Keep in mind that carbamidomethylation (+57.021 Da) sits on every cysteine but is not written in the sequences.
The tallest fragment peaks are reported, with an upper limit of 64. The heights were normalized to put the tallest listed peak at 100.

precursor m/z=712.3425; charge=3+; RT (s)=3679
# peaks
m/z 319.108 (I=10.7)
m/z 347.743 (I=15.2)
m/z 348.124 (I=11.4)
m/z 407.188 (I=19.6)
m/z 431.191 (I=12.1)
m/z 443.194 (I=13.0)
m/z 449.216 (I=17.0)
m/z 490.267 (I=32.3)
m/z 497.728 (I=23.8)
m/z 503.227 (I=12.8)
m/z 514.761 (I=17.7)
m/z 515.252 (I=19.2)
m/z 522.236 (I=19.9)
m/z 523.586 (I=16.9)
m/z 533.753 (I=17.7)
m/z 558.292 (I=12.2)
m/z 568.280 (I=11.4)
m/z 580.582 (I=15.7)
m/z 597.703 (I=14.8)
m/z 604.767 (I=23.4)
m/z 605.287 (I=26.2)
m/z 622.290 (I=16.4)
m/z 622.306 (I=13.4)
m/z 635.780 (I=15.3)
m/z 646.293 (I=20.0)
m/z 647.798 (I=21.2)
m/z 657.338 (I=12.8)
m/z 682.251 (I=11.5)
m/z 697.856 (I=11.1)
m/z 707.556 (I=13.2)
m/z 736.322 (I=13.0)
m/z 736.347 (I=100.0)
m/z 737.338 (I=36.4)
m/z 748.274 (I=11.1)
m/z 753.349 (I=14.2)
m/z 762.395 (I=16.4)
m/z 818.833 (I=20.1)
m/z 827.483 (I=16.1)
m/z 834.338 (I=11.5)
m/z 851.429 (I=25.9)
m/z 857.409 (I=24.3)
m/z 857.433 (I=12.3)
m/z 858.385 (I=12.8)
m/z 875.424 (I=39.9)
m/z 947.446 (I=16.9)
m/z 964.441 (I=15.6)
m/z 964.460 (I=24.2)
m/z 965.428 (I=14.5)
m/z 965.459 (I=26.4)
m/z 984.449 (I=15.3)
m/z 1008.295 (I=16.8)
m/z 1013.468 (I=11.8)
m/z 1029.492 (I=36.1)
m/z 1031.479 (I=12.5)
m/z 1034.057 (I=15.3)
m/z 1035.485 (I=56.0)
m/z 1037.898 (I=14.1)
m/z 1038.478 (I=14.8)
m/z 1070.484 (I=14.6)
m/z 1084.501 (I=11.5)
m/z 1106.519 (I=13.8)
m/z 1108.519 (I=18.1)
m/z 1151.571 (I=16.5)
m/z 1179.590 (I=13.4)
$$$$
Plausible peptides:
* TVFTHGSQK(carb)AADIMDAMLR (40%)
Fragment assignments:
internal-ADIM: 431.191
y4+: 490.267
b9++: 515.252
b5-H2O+: 568.280
y6+: 736.347
b8+: 858.385
y8-NH3+: 947.446
y8+: 964.460
y8+ isotope: 965.459
b9+: 1029.492
y9+: 1035.485
y10+: 1106.519

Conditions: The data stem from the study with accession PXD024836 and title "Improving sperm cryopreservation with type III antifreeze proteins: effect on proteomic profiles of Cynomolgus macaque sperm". Sample details: organism: Macaca fascicularis; material: sperm. Proteolytic enzyme: trypsin. MS/MS acquired on timsTOF Pro.